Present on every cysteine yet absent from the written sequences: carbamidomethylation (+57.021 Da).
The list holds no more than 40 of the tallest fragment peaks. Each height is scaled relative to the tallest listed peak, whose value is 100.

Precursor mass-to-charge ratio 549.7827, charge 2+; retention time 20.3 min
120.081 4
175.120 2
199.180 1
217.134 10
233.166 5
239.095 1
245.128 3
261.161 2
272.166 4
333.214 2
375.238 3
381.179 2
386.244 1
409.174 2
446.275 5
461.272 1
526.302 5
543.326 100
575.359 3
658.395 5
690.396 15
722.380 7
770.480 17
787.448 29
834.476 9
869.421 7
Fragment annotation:
y5 543.33
y7 787.45
y6 690.40
int. PF-CO 217.13
y5-NH3 526.30
y4 446.28
y5²⁺ 272.17
F immonium 120.08
int. PF 245.13
y3 375.24
y1 175.12
b4 409.17
a4 381.18
Sequences that fit:
- [Gln->pyro-Glu]-QEAPFPASIR, probability 99%
PTMs: cyclisation to pyroglutamate on the N-terminus
Elemental formula: C50H75N13O15
Theoretical neutral mass: 1097.5506 Da
Mass error: +0.3 ppm
Backbone bonds with an ion: 6 of 9
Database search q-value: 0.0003
Protein: AP2 domain transcription factor AP2VIIa-9 (BN1205_089180, V4ZG38)
Position in protein: 573-582
Taxon: Toxoplasma gondii
Residues whose order the peaks leave open: Q1-A3, S8-I9

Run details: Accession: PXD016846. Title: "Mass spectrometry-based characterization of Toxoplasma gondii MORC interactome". Organisms in this study: Toxoplasma gondii RH and Toxoplasma gondii PRU. Recorded for this sample: genotype: HA-Flag-tagged MORC, ku80 knockout; material: parasite cell extract, affinity purified eluate gel band; treatment: anti-FLAG pull-down of MORC. The sample was digested using trypsin.